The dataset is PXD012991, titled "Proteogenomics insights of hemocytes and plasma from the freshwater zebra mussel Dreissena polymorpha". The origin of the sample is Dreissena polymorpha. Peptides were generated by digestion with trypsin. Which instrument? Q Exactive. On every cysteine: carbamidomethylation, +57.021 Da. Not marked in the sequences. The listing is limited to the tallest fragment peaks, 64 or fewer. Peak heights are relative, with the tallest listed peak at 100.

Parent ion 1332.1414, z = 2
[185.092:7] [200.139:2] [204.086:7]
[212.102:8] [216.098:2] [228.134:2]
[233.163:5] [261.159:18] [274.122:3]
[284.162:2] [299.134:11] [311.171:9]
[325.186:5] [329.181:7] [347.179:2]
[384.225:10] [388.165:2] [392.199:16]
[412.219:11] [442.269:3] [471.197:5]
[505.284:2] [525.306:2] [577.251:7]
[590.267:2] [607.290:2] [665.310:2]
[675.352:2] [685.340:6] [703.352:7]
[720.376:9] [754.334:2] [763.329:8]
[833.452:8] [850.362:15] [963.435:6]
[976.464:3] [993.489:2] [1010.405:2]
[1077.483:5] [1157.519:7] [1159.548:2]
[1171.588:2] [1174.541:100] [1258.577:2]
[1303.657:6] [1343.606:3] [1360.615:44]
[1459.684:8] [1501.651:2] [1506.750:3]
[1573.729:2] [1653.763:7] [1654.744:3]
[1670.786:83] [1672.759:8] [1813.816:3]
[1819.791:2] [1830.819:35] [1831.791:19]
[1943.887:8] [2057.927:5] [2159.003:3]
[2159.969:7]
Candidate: IFMITNLCPNVWPNLSWCNQR
Match confidence: 99%
Not ruled out: none close
PTMs: only the fixed ones
Chemical formula: C119H179N33O31S3
Matched intensity: 80%
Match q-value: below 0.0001
Species: Dreissena polymorpha
Precursor neutral mass: 2662.268 Da
Peak annotations: y4 577.251 | y5 763.329 | y6 850.362 | y7 963.435 | y8 1077.483 | y9 1174.541 | y10 1360.615 | y11 1459.684 | y12 1573.729 | y13 1670.786 | y14 1830.819 | y15 1943.887 | y16 2057.927 | y17 2159.003 | b2 261.159 | b3 392.199 | b4 505.284 | b6 720.376 | b7 833.452 | b8 993.489 | b11 1303.657 | y9-NH3 1157.519 | y10-NH3 1343.606 | y13-NH3 1653.763 | b6-NH3 703.352 | b8-NH3 976.464 | a2 233.163 | internal NL-CO 200.139 | internal PN 212.102 | internal TN 216.098 | internal NL 228.134 | internal LC 274.122 | internal PNV 311.171 | internal PNL 325.186 | internal ITN 329.181 | internal NLC 388.165 | internal PNLS 412.219 | internal ITNL 442.269